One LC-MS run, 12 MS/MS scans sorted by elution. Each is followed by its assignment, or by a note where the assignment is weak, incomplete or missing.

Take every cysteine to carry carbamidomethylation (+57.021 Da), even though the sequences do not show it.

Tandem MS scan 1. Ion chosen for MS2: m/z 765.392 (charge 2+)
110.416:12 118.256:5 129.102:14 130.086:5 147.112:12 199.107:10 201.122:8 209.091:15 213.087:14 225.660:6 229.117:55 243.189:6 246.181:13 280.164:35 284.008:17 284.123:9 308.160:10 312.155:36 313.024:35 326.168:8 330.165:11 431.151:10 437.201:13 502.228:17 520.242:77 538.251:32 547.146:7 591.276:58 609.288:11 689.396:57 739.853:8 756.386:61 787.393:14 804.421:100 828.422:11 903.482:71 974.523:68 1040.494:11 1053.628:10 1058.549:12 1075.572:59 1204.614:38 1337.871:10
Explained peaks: [(147.112, "y1"), (246.181, "y2"), (689.396, "y6"), (804.421, "y7"), (903.482, "y8"), (974.523, "y9"), (1075.572, "y10"), (1204.614, "y11"), (326.168, "b3"), (129.102, "y1-H2O"), (130.086, "y1-NH3"), (787.393, "y7-NH3"), (1058.549, "y10-NH3"), (209.091, "b2-H2O"), (308.160, "b3-H2O"), (437.201, "b4-H2O"), (538.251, "b5-H2O"), (609.288, "b6-H2O"), (199.107, "a2"), (756.386, "p-H2O++"), (201.122, "int(VE-CO)"), (229.117, "int(VE)"), (312.155, "int(VET-H2O)"), (330.165, "int(VET)"), (431.151, "int(DNNS)")]
Peptide candidates:
1. EPVETAVDNNSKVK	0.99
Monoisotopic mass: 1528.7733 Da | Backbone bonds with an ion: 8 of 13 | Source protein: Anamorsin (CIAPIN1, Q6FI81)

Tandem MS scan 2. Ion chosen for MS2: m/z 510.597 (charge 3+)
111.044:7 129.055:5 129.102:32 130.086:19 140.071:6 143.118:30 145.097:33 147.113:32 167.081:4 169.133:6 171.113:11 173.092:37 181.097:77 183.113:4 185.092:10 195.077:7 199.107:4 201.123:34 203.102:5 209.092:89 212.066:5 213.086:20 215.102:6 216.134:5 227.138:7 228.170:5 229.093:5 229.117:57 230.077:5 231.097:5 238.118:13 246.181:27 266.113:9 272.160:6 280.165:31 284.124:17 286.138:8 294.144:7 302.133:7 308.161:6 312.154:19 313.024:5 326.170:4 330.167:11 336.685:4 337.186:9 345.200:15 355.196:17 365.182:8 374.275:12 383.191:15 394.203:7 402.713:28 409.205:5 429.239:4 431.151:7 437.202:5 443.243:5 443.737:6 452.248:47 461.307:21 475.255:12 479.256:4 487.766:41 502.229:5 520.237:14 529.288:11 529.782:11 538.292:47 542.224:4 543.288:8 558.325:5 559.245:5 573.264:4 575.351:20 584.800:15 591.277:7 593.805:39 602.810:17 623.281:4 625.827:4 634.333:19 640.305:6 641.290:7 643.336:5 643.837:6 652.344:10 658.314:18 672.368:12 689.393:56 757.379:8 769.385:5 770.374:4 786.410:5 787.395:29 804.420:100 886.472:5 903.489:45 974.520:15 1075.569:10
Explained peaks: [(147.113, "y1"), (246.181, "y2"), (374.275, "y3"), (461.307, "y4"), (575.351, "y5"), (689.393, "y6"), (345.200, "y6++"), (804.420, "y7"), (402.713, "y7++"), (903.489, "y8"), (452.248, "y8++"), (974.520, "y9"), (487.766, "y9++"), (1075.569, "y10"), (538.292, "y10++"), (602.810, "y11++"), (652.344, "y12++"), (326.170, "b3"), (129.102, "y1-H2O"), (130.086, "y1-NH3"), (228.170, "y2-H2O"), (558.325, "y5-NH3"), (672.368, "y6-NH3"), (336.685, "y6-NH3++"), (786.410, "y7-H2O"), (787.395, "y7-NH3"), (394.203, "y7-NH3++"), (443.243, "y8-H2O++"), (443.737, "y8-NH3++"), (479.256, "y9-NH3++"), (529.288, "y10-H2O++"), (529.782, "y10-NH3++"), (593.805, "y11-H2O++"), (643.336, "y12-H2O++"), (643.837, "y12-NH3++"), (209.092, "b2-H2O"), (308.161, "b3-H2O"), (437.202, "b4-H2O"), (199.107, "a2"), (143.118, "int(AV-CO)"), (145.097, "int(TA-CO)"), (171.113, "int(AV)"), (173.092, "int(TA)"), (201.123, "int(VE-CO)"), (203.102, "int(ET-CO)"), (213.086, "int(ET-H2O)"), (215.102, "int(VD)"), (216.134, "int(SK)"), (229.093, "int(NN)"), (229.117, "int(VE)"), (230.077, "int(DN)"), (231.097, "int(ET)"), (272.160, "int(TAV)"), (284.124, "int(ETA-H2O)"), (286.138, "int(AVD)"), (302.133, "int(ETA)"), (312.154, "int(VET-H2O)"), (330.167, "int(VET)"), (431.151, "int(DNNS)")]
Peptide candidates:
1. EPVETAVDNNSKVK	0.99
Monoisotopic mass: 1528.7733 Da | Backbone bonds with an ion: 12 of 13 | Source protein: Anamorsin (CIAPIN1, Q6FI81)

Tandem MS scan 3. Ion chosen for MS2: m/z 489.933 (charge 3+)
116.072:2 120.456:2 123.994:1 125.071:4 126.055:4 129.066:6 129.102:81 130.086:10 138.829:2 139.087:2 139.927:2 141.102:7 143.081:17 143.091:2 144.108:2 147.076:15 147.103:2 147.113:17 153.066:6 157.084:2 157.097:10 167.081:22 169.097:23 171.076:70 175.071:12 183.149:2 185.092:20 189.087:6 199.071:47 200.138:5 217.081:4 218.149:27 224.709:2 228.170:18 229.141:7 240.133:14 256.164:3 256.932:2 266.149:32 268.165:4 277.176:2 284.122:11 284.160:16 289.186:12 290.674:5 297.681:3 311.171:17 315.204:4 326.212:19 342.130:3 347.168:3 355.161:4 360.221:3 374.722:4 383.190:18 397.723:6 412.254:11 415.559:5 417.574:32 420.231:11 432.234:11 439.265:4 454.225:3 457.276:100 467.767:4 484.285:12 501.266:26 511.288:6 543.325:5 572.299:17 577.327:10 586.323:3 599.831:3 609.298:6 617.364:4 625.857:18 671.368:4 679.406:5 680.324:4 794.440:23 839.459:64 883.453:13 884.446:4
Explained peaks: [(147.113, "y1"), (218.149, "y2"), (289.186, "y3"), (360.221, "y4"), (457.276, "y5"), (229.141, "y5++"), (572.299, "y6"), (671.368, "y7"), (839.459, "y9"), (420.231, "y9++"), (484.285, "y10++"), (577.327, "y12++"), (625.857, "y13++"), (417.574, "y13+++"), (129.102, "y1-H2O"), (130.086, "y1-NH3"), (200.138, "y2-H2O"), (240.133, "int(PAA)"), (266.149, "int(PSV-H2O)"), (268.165, "int(PAV)"), (284.122, "int(DPA)"), (284.160, "int(PSV)"), (311.171, "int(PAAA)"), (315.204, "int(SVK)"), (355.161, "int(DPAA)"), (383.190, "int(PAVD)"), (412.254, "int(PSVK)")]
Peptide candidates:
1. [Carbamyl]-SSPSVKPAVDPAAAK	0.90
Monoisotopic mass: 1466.7729 Da | Backbone bonds with an ion: 11 of 14 | Source protein: Anamorsin (CIAPIN1, Q6FI81)

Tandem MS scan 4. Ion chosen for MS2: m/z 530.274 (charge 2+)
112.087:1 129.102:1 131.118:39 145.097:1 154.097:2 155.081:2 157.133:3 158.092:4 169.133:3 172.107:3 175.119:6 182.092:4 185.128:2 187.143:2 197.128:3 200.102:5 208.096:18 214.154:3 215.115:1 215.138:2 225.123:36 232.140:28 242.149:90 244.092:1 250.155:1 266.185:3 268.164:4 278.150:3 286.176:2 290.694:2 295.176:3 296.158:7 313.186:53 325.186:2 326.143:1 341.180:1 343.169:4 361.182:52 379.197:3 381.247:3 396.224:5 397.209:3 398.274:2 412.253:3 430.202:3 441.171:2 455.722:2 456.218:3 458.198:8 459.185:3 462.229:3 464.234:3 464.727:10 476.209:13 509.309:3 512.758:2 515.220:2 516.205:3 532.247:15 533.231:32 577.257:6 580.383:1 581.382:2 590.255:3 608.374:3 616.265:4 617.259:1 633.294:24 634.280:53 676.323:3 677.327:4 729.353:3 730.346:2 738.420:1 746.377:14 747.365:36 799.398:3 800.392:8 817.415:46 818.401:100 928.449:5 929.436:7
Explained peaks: [(175.119, "y1"), (232.140, "y2"), (361.182, "y3"), (476.209, "y4"), (533.231, "y5"), (634.280, "y6"), (747.365, "y7"), (818.401, "y8"), (242.149, "b2"), (313.186, "b3"), (158.092, "y1-NH3"), (215.115, "y2-NH3"), (343.169, "y3-H2O"), (458.198, "y4-H2O"), (459.185, "y4-NH3"), (515.220, "y5-H2O"), (516.205, "y5-NH3"), (616.265, "y6-H2O"), (729.353, "y7-H2O"), (800.392, "y8-H2O"), (928.449, "y9-H2O"), (929.436, "y9-NH3"), (464.727, "y9-H2O++"), (225.123, "b2-NH3"), (295.176, "b3-H2O"), (296.158, "b3-NH3"), (509.309, "b5-H2O"), (214.154, "a2"), (157.133, "int(AL-CO)"), (172.107, "int(QA-CO)"), (185.128, "int(AL)"), (187.143, "int(LT-CO)"), (197.128, "int(LT-H2O)"), (200.102, "int(QA)"), (215.138, "int(LT)"), (268.164, "int(ALT-H2O)"), (286.176, "int(ALT)"), (112.087, "Imm-R-NH3")]
Peptide candidates:
1. LQALTGN[Deamidated]EGR	0.99
Monoisotopic mass: 1058.5356 Da | Backbone bonds with an ion: 8 of 9 | Source protein: Anamorsin (CIAPIN1, Q6FI81)

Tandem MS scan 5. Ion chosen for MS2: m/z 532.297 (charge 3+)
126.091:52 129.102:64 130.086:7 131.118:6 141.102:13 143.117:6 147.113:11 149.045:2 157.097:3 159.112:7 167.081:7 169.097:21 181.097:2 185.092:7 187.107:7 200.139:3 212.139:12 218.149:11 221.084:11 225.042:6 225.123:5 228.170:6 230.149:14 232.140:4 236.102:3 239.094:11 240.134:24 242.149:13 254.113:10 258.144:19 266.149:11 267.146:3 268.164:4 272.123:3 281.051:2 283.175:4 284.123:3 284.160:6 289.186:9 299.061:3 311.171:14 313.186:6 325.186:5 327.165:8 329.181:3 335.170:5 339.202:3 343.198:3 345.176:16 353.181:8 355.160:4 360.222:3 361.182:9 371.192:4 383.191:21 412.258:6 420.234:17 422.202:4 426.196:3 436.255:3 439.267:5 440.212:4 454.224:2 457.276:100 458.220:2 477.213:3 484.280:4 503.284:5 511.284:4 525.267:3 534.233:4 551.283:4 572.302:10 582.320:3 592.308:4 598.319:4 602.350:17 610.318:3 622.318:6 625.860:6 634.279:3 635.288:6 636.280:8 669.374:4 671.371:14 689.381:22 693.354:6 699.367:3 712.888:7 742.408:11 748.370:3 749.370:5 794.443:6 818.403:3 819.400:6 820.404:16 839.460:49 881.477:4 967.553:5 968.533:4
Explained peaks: [(147.113, "y1"), (218.149, "y2"), (289.186, "y3"), (360.222, "y4"), (457.276, "y5"), (572.302, "y6"), (671.371, "y7"), (742.408, "y8"), (839.460, "y9"), (420.234, "y9++"), (967.553, "y10"), (484.280, "y10++"), (625.860, "y13++"), (669.374, "y14++"), (712.888, "y15++"), (258.144, "b2"), (345.176, "b3"), (129.102, "y1-H2O"), (130.086, "y1-NH3"), (200.139, "y2-H2O"), (343.198, "y4-NH3"), (240.134, "b2-H2O"), (327.165, "b3-H2O"), (610.318, "b6-H2O"), (503.284, "b10-H2O++"), (143.117, "a1"), (230.149, "a2"), (141.102, "int(PA-CO)"), (157.097, "int(SP-CO)"), (159.112, "int(SV-CO)"), (167.081, "int(SP-H2O)"), (169.097, "int(PA)"), (185.092, "int(SP)"), (187.107, "int(SV)"), (228.170, "int(VK)"), (254.113, "int(SSP-H2O)"), (266.149, "int(PSV-H2O)"), (268.164, "int(PAV)"), (272.123, "int(SSP)"), (284.123, "int(DPA)"), (284.160, "int(PSV)"), (311.171, "int(PAAA)"), (355.160, "int(DPAA)"), (371.192, "int(SPSV)"), (383.191, "int(PAVD)"), (412.258, "int(PSVK)"), (551.283, "int(PAVDPA)")]
Peptide candidates:
1. [Acetyl]-KSSPSVKPAVDPAAAK	0.98
Monoisotopic mass: 1593.8726 Da | Backbone bonds with an ion: 13 of 15 | Source protein: Anamorsin (CIAPIN1, Q6FI81)

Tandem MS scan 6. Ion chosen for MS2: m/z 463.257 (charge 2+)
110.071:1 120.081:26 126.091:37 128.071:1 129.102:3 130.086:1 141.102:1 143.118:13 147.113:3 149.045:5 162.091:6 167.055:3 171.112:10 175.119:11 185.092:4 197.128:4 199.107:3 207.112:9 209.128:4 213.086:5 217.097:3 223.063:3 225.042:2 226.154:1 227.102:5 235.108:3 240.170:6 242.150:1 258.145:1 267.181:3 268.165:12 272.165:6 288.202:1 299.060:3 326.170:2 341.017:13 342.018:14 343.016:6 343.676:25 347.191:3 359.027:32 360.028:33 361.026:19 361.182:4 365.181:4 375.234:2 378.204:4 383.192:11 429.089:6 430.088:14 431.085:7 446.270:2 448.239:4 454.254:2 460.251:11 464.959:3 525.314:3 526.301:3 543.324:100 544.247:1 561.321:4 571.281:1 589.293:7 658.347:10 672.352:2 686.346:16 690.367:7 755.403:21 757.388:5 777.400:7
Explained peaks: [(175.119, "y1"), (288.202, "y2"), (375.234, "y3"), (446.270, "y4"), (543.324, "y5"), (272.165, "y5++"), (658.347, "y6"), (755.403, "y7"), (378.204, "y7++"), (171.112, "b1"), (268.165, "b2"), (383.192, "b3"), (525.314, "y5-H2O"), (526.301, "y5-NH3"), (365.181, "b3-H2O"), (143.118, "a1"), (240.170, "a2"), (454.254, "p-H2O++")]
Peptide candidates:
1. [Acetyl]-KPDPASLR	0.98
Monoisotopic mass: 924.5029 Da | Backbone bonds with an ion: 7 of 7 | Source protein: Anamorsin (CIAPIN1, Q6FI81)

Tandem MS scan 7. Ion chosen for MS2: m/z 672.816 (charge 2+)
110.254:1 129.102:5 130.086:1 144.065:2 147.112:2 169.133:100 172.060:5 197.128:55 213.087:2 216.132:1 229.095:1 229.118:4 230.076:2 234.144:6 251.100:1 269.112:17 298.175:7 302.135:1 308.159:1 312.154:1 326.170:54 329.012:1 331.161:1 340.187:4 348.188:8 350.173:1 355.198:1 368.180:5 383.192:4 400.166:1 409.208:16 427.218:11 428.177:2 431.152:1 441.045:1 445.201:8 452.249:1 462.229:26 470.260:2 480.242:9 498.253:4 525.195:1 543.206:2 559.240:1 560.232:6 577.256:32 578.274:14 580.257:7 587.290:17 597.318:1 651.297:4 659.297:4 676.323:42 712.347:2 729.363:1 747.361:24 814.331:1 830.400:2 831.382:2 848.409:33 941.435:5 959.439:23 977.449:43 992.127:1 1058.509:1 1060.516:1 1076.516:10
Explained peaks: [(147.112, "y1"), (234.144, "y2"), (348.188, "y3"), (462.229, "y4"), (577.256, "y5"), (676.323, "y6"), (747.361, "y7"), (848.409, "y8"), (977.449, "y9"), (1076.516, "y10"), (587.290, "y11++"), (172.060, "b1"), (269.112, "b2"), (368.180, "b3"), (129.102, "y1-H2O"), (130.086, "y1-NH3"), (216.132, "y2-H2O"), (331.161, "y3-NH3"), (445.201, "y4-NH3"), (559.240, "y5-H2O"), (560.232, "y5-NH3"), (659.297, "y6-NH3"), (830.400, "y8-H2O"), (831.382, "y8-NH3"), (959.439, "y9-H2O"), (1058.509, "y10-H2O"), (251.100, "b2-H2O"), (350.173, "b3-H2O"), (580.257, "b5-H2O"), (651.297, "b6-H2O"), (144.065, "a1"), (340.187, "a3"), (169.133, "int(PV-CO)"), (197.128, "int(PV)"), (229.118, "int(VE)"), (230.076, "int(DN)"), (302.135, "int(ETA)"), (308.159, "int(PVE-H2O)"), (326.170, "int(PVE)"), (427.218, "int(PVET)"), (431.152, "int(DNNS)"), (498.253, "int(PVETA)"), (597.318, "int(PVETAV)")]
Peptide candidates:
1. [Acetyl]-EPVETAVDNNSK	0.99
Monoisotopic mass: 1343.6205 Da | Backbone bonds with an ion: 11 of 11 | Source protein: Anamorsin (CIAPIN1, Q6FI81)

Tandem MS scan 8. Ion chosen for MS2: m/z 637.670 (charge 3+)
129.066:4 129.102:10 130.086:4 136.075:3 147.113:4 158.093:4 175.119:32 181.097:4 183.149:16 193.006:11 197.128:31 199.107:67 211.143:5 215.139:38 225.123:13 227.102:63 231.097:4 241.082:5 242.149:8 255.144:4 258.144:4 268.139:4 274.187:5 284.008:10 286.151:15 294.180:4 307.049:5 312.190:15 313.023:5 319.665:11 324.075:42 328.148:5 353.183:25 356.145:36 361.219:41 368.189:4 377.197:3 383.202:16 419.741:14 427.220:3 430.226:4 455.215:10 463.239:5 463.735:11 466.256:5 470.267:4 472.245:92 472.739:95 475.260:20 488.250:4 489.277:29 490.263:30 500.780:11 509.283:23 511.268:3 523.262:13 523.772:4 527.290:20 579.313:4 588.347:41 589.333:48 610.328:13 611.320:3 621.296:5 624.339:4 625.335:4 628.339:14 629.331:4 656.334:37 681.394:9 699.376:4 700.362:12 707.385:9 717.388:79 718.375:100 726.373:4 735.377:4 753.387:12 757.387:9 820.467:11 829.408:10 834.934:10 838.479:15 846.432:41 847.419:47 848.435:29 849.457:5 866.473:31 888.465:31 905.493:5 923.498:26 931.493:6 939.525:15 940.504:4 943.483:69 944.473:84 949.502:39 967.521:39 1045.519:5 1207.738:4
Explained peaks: [(175.119, "y1"), (274.187, "y2"), (361.219, "y3"), (489.277, "y4"), (588.347, "y5"), (717.388, "y6"), (846.432, "y7"), (943.483, "y8"), (472.245, "y8++"), (579.313, "y10++"), (527.290, "b4"), (656.334, "b5"), (753.387, "b6"), (377.197, "b6++"), (866.473, "b7"), (967.521, "b8"), (158.093, "y1-NH3"), (699.376, "y6-H2O"), (700.362, "y6-NH3"), (829.408, "y7-NH3"), (463.239, "y8-H2O++"), (463.735, "y8-NH3++"), (225.123, "b2-H2O"), (353.183, "b3-H2O"), (509.283, "b4-H2O"), (255.144, "b4-H2O++"), (319.665, "b5-H2O++"), (735.377, "b6-H2O"), (368.189, "b6-H2O++"), (949.502, "b8-H2O"), (475.260, "b8-H2O++"), (215.139, "a2"), (628.339, "a5"), (838.479, "a7"), (939.525, "a8"), (181.097, "int(TP-H2O)"), (183.149, "int(PL-CO)"), (199.107, "int(TP)"), (211.143, "int(PL)"), (227.102, "int(EP)"), (242.149, "int(LQ)"), (268.139, "int(RE-H2O)"), (286.151, "int(RE)"), (294.180, "int(PLT-H2O)"), (312.190, "int(PLT)"), (328.148, "int(TPE)"), (356.145, "int(PEE)"), (383.202, "int(REP)"), (455.215, "int(PEEV)")]
Peptide candidates:
1. ELQREPLTPEEVQSVR via the M+1 peak	0.70
2. ELQREPLTPEEVQ[Deamidated]SVR	0.20
A deamidated peptide is hard to tell from a heavier isotope of the unmodified one.
Source protein: Anamorsin (CIAPIN1, Q6FI81)

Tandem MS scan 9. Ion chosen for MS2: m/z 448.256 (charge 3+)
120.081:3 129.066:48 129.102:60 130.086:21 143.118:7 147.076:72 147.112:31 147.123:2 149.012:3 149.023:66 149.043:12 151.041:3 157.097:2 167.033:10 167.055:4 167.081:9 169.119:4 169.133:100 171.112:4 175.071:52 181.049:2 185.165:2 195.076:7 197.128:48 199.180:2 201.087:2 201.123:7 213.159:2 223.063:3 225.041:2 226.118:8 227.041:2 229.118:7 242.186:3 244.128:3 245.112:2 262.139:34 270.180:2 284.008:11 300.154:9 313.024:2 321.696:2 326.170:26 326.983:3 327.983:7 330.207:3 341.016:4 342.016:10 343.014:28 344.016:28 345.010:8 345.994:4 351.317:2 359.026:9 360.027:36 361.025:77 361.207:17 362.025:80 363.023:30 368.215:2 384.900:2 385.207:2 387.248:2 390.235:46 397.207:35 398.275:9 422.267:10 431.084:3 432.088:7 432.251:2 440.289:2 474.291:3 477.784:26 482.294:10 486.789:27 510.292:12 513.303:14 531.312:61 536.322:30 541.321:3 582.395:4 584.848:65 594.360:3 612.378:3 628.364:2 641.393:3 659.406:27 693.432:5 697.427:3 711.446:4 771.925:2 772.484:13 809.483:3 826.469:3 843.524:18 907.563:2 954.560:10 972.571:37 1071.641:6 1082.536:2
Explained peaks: [(147.112, "y1"), (262.139, "y2"), (361.207, "y3"), (474.291, "y4"), (531.312, "y5"), (659.406, "y6"), (330.207, "y6++"), (772.484, "y7"), (843.524, "y8"), (422.267, "y8++"), (972.571, "y9"), (486.789, "y9++"), (1071.641, "y10"), (536.322, "y10++"), (584.848, "y11++"), (390.235, "y11+++"), (628.364, "y12++"), (175.071, "b2"), (129.102, "y1-H2O"), (130.086, "y1-NH3"), (245.112, "y2-NH3"), (513.303, "y5-H2O"), (641.393, "y6-H2O"), (321.696, "y6-NH3++"), (954.560, "y9-H2O"), (477.784, "y9-H2O++"), (147.076, "a2"), (244.128, "a3"), (270.180, "int(GLV)"), (300.154, "int(VEA)"), (326.170, "int(PVE)"), (385.207, "int(GLVD)"), (397.207, "int(PVEA)"), (398.275, "int(KGLV)"), (510.292, "int(PVEAL)")]
Peptide candidates:
1. SSPVEALKGLVDK	0.99
Monoisotopic mass: 1341.7504 Da | Backbone bonds with an ion: 12 of 12 | Source protein: Anamorsin (CIAPIN1, Q6FI81)

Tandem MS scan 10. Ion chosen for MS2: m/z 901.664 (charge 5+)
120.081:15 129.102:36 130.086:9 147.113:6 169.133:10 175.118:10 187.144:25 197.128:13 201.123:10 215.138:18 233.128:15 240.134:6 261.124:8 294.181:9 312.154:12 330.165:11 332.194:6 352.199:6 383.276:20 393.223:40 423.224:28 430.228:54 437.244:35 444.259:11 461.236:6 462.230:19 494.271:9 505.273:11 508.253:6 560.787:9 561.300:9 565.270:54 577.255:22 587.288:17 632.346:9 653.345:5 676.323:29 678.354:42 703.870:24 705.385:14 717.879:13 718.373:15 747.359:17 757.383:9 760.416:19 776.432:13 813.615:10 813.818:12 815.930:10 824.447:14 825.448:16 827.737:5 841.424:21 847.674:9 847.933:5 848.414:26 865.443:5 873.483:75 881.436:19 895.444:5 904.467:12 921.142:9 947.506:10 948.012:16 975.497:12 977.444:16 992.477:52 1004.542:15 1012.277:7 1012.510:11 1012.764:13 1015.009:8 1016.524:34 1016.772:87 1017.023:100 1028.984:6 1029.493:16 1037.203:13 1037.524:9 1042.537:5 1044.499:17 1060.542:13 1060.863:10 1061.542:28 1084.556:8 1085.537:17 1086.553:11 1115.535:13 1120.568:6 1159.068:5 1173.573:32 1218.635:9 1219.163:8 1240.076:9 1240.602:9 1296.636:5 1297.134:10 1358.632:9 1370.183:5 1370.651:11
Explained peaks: [(175.118, "y1"), (505.273, "y5"), (992.477, "y9"), (1120.568, "y10"), (560.787, "y10++"), (653.345, "y12++"), (703.870, "y13++"), (760.416, "y14++"), (824.447, "y15++"), (947.506, "y17++"), (1218.635, "y22++"), (895.444, "b8"), (815.930, "y15-NH3++"), (423.224, "b4-H2O"), (1240.076, "b22-H2O++"), (1240.602, "b22-NH3++"), (1296.636, "b23-H2O++"), (1297.134, "b23-NH3++"), (1370.183, "b24-H2O++"), (1370.651, "b24-NH3++"), (120.081, "Imm-F"), (948.012, "y17++ iso1")]
Peptide candidates:
1. EPLTPEEVQSVREHLGHESDNLLFVQITGKKPNFEVGSSR via the M+1 peak	0.90
Monoisotopic mass: 4502.2830 Da | Backbone bonds with an ion: 11 of 39 | Source protein: Anamorsin (CIAPIN1, Q6FI81)

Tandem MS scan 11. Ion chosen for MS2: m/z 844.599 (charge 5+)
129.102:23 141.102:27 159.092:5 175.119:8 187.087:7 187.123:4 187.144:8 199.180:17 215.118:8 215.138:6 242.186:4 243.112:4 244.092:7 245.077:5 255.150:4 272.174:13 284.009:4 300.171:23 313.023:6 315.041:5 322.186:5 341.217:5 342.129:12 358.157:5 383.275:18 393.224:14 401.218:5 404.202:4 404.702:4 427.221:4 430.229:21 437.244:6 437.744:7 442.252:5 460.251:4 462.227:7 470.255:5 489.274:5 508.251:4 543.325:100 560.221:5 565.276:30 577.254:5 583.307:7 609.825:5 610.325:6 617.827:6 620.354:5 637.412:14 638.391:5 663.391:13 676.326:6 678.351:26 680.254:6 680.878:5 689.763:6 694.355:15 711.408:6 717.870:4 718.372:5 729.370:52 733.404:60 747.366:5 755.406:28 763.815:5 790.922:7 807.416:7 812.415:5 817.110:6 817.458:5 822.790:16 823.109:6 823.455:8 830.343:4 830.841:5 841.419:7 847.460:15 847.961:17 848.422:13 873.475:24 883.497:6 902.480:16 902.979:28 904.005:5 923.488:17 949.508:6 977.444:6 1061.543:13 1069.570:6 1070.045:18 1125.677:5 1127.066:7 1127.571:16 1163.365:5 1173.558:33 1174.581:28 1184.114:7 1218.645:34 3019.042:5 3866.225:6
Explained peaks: [(175.119, "y1"), (543.325, "y5"), (755.406, "y7"), (883.497, "y8"), (442.252, "y8++"), (620.354, "y11++"), (733.404, "y13++"), (489.274, "y13+++"), (790.922, "y14++"), (847.460, "y15++"), (904.005, "y16++"), (1127.066, "y20++"), (300.171, "b2"), (401.218, "b3"), (272.174, "a2"), (342.129, "int(DPE)"), (583.307, "int(PEDLK)"), (711.408, "int(PEDLKK)"), (159.092, "Imm-W"), (847.961, "y15++ iso1"), (1127.571, "y20++ iso1")]
Peptide candidates:
1. LWTLSANDM[Oxidation]EDDSMDLIDSDELLDPEDLKKPDPASLR	0.45
2. LWTLSANDMEDDSM[Oxidation]DLIDSDELLDPEDLKKPDPASLR	0.40
The doubt is over which residue is modified.
Source protein: Anamorsin (CIAPIN1, Q6FI81)

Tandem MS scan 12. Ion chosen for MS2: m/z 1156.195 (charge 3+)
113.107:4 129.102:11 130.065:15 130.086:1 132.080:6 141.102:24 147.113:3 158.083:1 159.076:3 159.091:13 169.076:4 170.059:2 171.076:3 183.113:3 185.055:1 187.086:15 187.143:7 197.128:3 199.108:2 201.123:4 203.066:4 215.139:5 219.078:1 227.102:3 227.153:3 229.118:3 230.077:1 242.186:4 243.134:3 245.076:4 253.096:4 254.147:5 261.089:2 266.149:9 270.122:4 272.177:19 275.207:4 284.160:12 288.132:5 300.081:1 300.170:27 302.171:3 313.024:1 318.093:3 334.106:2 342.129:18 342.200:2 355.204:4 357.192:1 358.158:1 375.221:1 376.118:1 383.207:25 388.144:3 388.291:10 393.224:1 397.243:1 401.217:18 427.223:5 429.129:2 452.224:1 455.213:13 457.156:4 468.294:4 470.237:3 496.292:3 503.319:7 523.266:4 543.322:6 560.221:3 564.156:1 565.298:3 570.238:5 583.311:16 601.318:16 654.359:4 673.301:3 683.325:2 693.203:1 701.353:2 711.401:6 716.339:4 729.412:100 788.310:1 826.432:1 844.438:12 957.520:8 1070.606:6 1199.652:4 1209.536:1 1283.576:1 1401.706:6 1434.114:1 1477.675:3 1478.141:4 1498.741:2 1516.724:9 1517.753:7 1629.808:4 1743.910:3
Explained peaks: [(147.113, "y1"), (275.207, "y2"), (388.291, "y3"), (503.319, "y4"), (729.412, "y6"), (844.438, "y7"), (957.520, "y8"), (1070.606, "y9"), (1199.652, "y10"), (1401.706, "y12"), (701.353, "y12++"), (1516.724, "y13"), (1629.808, "y14"), (1283.576, "y22++"), (300.170, "b2"), (401.217, "b3"), (129.102, "y1-H2O"), (130.086, "y1-NH3"), (711.401, "y6-H2O"), (826.432, "y7-H2O"), (1209.536, "y21-NH3++"), (383.207, "b3-H2O"), (496.292, "b4-H2O"), (654.359, "b6-H2O"), (272.177, "a2"), (159.076, "int(SA)"), (183.113, "int(LS-H2O)"), (185.055, "int(DS-H2O)"), (187.143, "int(TL-CO)"), (197.128, "int(TL-H2O)"), (199.108, "int(PE-CO)"), (201.123, "int(LS)"), (203.066, "int(DS)"), (215.139, "int(TL)"), (219.078, "int(SM)"), (227.102, "int(PE)"), (229.118, "int(DL)"), (230.077, "int(ND)"), (242.186, "int(LK)"), (243.134, "int(EL)"), (245.076, "int(ED)"), (261.089, "int(ME)"), (270.122, "int(WT-H2O)"), (284.160, "int(TLS-H2O)"), (288.132, "int(WT)"), (300.081, "int(DDS-H2O)"), (302.171, "int(TLS)"), (318.093, "int(DDS)"), (334.106, "int(DSM)"), (342.129, "int(DPE)"), (342.200, "int(DLI)"), (358.158, "int(DEL)"), (376.118, "int(DME)"), (388.144, "int(SAND)"), (455.213, "int(LDPE)"), (457.156, "int(DPED)"), (583.311, "int(PEDLK)"), (159.091, "Imm-W")]
Peptide candidates:
1. LWTLSANDMEDDSMDLIDSDELLDPEDLKK	0.99
Monoisotopic mass: 3465.5691 Da | Backbone bonds with an ion: 15 of 29 | Source protein: Anamorsin (CIAPIN1, Q6FI81)

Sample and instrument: Sample: Homo sapiens. Enzyme: trypsin. MS2 fragmentation method: HCD.